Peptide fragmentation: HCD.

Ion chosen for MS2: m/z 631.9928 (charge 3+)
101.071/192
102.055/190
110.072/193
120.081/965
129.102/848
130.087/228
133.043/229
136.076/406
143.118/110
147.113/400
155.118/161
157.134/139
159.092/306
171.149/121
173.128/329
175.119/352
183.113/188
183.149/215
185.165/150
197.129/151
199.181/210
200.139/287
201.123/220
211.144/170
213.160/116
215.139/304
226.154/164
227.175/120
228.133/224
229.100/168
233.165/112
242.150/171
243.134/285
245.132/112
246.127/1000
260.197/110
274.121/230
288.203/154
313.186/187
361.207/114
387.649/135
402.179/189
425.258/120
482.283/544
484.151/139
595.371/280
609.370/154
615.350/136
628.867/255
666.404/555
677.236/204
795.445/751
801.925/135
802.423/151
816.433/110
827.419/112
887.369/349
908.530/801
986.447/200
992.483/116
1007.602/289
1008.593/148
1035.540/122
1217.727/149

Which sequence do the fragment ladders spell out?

Since the precursor at m/z 631.9928 has charge 3+, its neutral mass is 1892.957 Da.

y series | from C-terminus | start H2O + H+ (19.018):
y1 175.119: +156.101 = R
y2 288.203: +113.084 = L/I
y3 425.258: +137.055 = H
y4 482.283: +57.025 = G
y5 595.371: +113.088 = L/I
y6 666.404: +71.033 = A
y7 795.445: +129.041 = E
y8 908.530: +113.085 = L/I
y9 1007.602: +99.072 = V
y11 1217.727: +210.125 = maybe L/I + P; order not shown
Delta (MH+ - last y): 676.24 = a gap, not read here

Starting from a proton (1.007), the b series reads from the N-terminus:
b2 274.121: +273.114 = maybe C(+57.02) + L/I, or S + W; order not shown
b3 402.179: +128.058 = Q
b5 677.236: +275.057 = maybe C(+57.02) + D; order not shown
b7 887.369: +210.133 = maybe L/I + P; order not shown
b8 986.447: +99.078 = V

These steps get as far as [273.114 Da]Q[275.057 Da][210.133 Da]VLEALGHLR, leaving the gaps open. Any L could be I.

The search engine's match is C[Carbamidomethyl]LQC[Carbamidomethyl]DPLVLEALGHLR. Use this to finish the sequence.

273.114 = C[Carbamidomethyl]L (calculated 273.115)
275.057 = C[Carbamidomethyl]D (calculated 275.058)
210.133 = PL (calculated 210.137)
Total: 1892.960 Da calculated, 1892.957 Da from the precursor.

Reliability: 99%
Peak labels: y1 at 175.119, y2 at 288.203, y3 at 425.258, y4 at 482.283, y5 at 595.371, y6 at 666.404, y7 at 795.445, y8 at 908.530, y9 at 1007.602, y11 at 1217.727, y11 2+ at 609.370, b2 at 274.121, b3 at 402.179, b5 at 677.236, b7 at 887.369, b8 at 986.447, y14-H2O 2+ at 801.925, y14-NH3 2+ at 802.423, a1 at 133.043, a2 at 246.127, internal-PL-CO at 183.149, internal-LV-CO at 185.165, internal-PL at 211.144, internal-LV at 213.160, internal-LE-CO at 215.139, internal-LQ at 242.150, internal-LE at 243.134, immonium Q at 101.071, immonium E at 102.055, immonium H at 110.072